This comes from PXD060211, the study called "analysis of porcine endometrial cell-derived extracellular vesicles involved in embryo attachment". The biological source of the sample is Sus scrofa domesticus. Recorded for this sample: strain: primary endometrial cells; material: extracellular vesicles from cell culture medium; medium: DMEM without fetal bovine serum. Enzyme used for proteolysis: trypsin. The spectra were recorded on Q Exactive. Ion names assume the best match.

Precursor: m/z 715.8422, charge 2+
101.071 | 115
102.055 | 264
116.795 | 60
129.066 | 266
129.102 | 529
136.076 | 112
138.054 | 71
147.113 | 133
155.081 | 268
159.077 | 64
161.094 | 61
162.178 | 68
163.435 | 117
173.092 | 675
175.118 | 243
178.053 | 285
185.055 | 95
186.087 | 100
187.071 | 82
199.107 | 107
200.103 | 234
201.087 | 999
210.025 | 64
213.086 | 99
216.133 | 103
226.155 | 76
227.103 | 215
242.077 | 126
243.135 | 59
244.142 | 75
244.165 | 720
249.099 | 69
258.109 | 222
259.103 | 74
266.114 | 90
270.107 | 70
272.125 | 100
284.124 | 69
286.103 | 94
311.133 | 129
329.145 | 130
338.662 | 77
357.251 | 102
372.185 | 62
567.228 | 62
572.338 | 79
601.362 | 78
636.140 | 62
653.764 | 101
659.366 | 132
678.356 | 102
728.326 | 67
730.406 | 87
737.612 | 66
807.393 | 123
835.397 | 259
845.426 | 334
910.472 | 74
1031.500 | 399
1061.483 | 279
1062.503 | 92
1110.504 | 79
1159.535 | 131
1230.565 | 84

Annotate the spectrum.
147.113 [y1 +K] | 244.165 [y2 +P] | 357.251 [y3 +L] | 572.338 [y5 +SQ] | 659.366 [y6 +S] | 730.406 [y7 +A] | 845.426 [y8 +D] | 1031.500 [y10 +GE] | 201.087 [b2 +AE] | 272.125 [b3 +A] | 329.145 [b4 +G] | 129.102 [y1-H2O] | 226.155 [y2-H2O] | 311.133 [b4-H2O] | 173.092 [a2] | 186.087 [internal GAG] | 200.103 [internal AGA] | 258.109 [internal EAG] | 101.071 [imm(Q)] | 102.055 [imm(E)]

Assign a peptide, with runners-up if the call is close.
AEAGAGEDASSQLPK
ID confidence: confident, 99%
Also possible: none